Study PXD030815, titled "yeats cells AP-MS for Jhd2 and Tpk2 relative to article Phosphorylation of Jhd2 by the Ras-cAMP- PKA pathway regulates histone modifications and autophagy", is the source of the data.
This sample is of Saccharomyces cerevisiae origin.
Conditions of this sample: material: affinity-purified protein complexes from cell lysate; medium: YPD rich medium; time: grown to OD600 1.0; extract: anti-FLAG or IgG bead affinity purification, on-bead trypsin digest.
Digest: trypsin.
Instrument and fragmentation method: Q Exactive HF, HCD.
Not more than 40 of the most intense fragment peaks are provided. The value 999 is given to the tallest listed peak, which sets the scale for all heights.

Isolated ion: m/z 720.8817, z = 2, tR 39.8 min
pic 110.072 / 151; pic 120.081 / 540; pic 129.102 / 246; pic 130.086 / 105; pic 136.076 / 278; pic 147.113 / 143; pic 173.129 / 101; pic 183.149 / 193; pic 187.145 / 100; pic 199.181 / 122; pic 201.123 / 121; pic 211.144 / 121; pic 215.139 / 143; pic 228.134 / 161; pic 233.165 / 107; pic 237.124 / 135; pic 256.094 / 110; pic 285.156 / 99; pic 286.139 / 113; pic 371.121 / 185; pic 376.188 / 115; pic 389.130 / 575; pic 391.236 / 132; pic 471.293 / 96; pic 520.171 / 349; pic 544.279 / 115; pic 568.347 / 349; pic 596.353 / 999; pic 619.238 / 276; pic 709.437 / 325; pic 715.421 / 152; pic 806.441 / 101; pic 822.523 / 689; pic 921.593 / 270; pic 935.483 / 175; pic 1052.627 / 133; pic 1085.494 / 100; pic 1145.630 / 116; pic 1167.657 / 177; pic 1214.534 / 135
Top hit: [Carbamidomethyl]-DTDMVLIPAGVPR
Estimated probability: 55%
Competing matches: D[Carbamidomethyl]TDMVLIPAGVPR (prob. 15%); something unlisted (prob. 30%)
The fragments leave the site open.
Observed mass: 1439.749 Da
Fragment assignments for the first candidate:
596.353: y6
822.523: y8
389.130: b3
520.171: b4
709.437: y7
619.238: b5
921.593: y9
183.149: internal-IP-CO
371.121: b3-H2O
1167.657: y11
228.134: internal-AGV
1052.627: y10
211.144: internal-IP
256.094: b2-H2O